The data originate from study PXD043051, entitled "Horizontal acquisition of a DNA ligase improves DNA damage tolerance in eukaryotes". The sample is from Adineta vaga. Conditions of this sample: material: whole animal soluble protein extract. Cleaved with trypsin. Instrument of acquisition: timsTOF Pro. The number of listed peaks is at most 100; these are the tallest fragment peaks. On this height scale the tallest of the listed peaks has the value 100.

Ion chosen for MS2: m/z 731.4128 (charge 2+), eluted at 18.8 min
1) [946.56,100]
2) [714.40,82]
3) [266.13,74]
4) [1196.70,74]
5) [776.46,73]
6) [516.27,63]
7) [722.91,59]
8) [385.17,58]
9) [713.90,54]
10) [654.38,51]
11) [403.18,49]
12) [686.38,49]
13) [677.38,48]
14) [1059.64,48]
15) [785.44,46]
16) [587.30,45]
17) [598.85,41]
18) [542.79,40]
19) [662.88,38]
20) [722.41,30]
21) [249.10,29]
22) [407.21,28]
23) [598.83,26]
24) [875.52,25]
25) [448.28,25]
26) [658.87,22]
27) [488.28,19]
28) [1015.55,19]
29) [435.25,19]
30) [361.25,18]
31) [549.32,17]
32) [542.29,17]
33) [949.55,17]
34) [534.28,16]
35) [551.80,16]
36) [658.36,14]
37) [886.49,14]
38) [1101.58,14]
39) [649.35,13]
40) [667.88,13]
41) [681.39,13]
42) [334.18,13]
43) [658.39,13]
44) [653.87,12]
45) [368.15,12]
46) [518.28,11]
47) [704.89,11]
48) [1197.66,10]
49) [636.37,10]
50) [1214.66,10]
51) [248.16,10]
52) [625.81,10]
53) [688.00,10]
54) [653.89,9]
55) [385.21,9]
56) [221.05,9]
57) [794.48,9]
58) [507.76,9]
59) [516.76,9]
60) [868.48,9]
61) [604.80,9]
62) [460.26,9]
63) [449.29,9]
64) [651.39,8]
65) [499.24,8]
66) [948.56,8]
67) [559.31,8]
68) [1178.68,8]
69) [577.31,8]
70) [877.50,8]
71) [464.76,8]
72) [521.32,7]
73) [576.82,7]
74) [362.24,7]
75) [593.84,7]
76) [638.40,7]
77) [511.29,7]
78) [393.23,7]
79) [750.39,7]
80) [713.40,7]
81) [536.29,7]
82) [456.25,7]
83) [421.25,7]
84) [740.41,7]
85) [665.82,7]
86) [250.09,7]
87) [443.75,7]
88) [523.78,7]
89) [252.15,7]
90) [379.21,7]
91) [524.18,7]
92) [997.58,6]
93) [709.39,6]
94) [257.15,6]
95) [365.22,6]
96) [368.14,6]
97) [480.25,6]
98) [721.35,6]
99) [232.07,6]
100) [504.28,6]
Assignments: y2 = 248.16, y4 = 448.28, y6 = 677.38, y7 = 776.46, y8 = 875.52, y9 = 946.56, y10 = 1059.64, y11 = 1196.70, y11^2 = 598.85, y12^2 = 662.88, b2 = 266.13, b3 = 403.18, b4 = 516.27, b5 = 587.30, b6 = 686.38, b7 = 785.44, b7^2 = 393.23, b8 = 886.49, b8^2 = 443.75, b10 = 1101.58, b11 = 1214.66, b12^2 = 658.36, y5-17 = 559.31, y10-18^2 = 521.32, y11-18 = 1178.68, y12-17^2 = 654.38, b2-17 = 249.10, b3-18 = 385.17, b4-17 = 499.24, b8-18 = 868.48, b10-18^2 = 542.29, b11-18^2 = 598.83, b12-18^2 = 649.35, a4 = 488.28, parent-18^2 = 722.41, parent-17^2 = 722.91, internal-HIAV = 421.25, b12^2 iso1 = 658.87
Putative peptide: HQHIAVVTQSITK (prob. 0.99)
Mods: none
Mass error: +0.7 ppm
Backbone bonds with an ion: 12 of 12
Order taken from the database: none